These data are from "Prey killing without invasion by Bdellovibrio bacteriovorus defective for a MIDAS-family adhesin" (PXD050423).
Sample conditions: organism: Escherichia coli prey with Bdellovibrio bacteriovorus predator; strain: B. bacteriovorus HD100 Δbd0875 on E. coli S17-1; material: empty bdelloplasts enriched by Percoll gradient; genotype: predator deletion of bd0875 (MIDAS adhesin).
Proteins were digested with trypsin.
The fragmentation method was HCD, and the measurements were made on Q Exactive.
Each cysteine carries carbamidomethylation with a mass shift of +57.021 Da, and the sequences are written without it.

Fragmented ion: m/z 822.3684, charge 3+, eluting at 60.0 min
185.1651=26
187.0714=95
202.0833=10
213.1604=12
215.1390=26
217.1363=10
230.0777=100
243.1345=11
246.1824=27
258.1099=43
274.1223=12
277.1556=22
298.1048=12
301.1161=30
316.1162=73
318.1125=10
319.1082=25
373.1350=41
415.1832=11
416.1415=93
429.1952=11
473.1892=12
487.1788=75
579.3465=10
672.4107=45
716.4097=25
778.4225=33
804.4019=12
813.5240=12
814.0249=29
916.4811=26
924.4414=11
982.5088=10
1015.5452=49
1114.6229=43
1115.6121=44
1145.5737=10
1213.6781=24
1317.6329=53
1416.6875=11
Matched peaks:
246.1824	y2 +VK
579.3465	y5 +FSV
716.4097	y6 +H
982.5088	y8 +HE
1145.5737	y9 +Y
1317.6329	y11 +GD
1416.6875	y12 +V
924.4414	y16²⁺
230.0777	b2 +(+43.01)-GE
301.1161	b3 +A
416.1415	b4 +D
487.1788	b5 +A
202.0833	a2
258.1099	internal ADA
298.1048	internal EAD-H2O
316.1162	internal EAD
318.1125	internal DAM
319.1082	internal CGT
Match: (+43.01)-GEADAMICGTVGDYHEHFSVVK
Estimated confidence: 90%
Also possible: none found
Molecular formula: C105H157N29O36S2; Monoisotopic mass: 2464.0787 Da; Error: +1.9 ppm; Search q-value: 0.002; Observed mass: 2464.083 Da; Order not fixed by the main ion series: G1-E2, I7-T10, G12-D13, H15-E16, F18-V20, V21-K22